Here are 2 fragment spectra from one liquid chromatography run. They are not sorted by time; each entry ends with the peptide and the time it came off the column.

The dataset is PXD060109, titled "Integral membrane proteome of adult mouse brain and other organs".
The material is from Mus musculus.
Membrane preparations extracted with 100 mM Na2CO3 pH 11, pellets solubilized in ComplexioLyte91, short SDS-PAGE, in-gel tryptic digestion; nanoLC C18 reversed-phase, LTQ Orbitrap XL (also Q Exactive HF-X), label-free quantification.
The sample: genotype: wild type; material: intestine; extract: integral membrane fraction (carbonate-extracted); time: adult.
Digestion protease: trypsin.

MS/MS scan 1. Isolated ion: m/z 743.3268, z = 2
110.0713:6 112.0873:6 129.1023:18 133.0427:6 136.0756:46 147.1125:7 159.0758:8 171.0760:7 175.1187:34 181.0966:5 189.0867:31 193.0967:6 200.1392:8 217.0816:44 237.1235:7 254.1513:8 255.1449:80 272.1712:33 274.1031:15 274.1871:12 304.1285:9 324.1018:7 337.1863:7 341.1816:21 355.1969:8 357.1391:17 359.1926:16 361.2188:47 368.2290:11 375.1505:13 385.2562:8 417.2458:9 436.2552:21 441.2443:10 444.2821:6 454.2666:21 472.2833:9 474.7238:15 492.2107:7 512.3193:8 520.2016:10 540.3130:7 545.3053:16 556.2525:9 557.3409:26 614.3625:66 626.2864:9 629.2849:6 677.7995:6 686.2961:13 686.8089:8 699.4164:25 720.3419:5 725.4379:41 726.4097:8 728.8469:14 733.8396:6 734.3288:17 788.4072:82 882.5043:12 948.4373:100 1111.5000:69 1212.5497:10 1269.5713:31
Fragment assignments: 175.12: y1, 274.19: y2, 361.22: y3, 557.34: y5, 614.36: y6, 788.41: y7, 948.44: y8, 474.72: y8++, 1111.50: y9, 556.25: y9++, 1212.55: y10, 1269.57: y11, 217.08: b2, 274.10: b3, 375.15: b4, 540.31: y5-NH3, 626.29: y11-H2O++, 357.14: b4-H2O, 520.20: b5-H2O, 189.09: a2, 159.08: internal-GT, 254.15: internal-GPV, 324.10: internal-YC[+57.0215], 341.18: internal-GPVS, 112.09: imm(R-NH3), 133.04: imm(C(cam)), 136.08: imm(Y)
Leading candidate: SEGTYC[+57.0215]C[+71.0371]GPVSVR (90%)
Recorded at 60.6 min

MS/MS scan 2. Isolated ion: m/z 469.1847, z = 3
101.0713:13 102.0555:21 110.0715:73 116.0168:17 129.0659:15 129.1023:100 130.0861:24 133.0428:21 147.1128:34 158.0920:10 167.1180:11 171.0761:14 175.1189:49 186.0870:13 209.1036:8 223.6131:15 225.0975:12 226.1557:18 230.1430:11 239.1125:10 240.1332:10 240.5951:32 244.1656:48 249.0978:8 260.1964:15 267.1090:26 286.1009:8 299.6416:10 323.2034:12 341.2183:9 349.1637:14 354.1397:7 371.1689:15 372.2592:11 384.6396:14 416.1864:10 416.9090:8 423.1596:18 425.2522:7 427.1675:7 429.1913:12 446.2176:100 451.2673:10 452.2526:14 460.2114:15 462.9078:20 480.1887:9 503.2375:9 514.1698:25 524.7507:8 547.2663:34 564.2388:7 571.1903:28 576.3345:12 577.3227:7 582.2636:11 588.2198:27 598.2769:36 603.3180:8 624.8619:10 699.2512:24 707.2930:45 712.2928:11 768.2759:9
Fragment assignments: 175.12: y1, 349.16: y2, 446.22: y3, 223.61: y3++, 547.27: y4, 707.29: y5, 267.11: b2, 354.14: b3, 514.17: b4, 571.19: b5, 286.10: b5++, 699.25: b6, 158.09: y1-NH3, 429.19: y3-NH3, 249.10: b2-H2O, 239.11: a2, 101.07: imm(Q), 102.06: imm(E), 110.07: imm(H), 133.04: imm(C(cam))
Leading candidate: HESC[+57.0215]GQC[+57.0215]TPC[+71.0371]R (90%)
Recorded at 18.6 min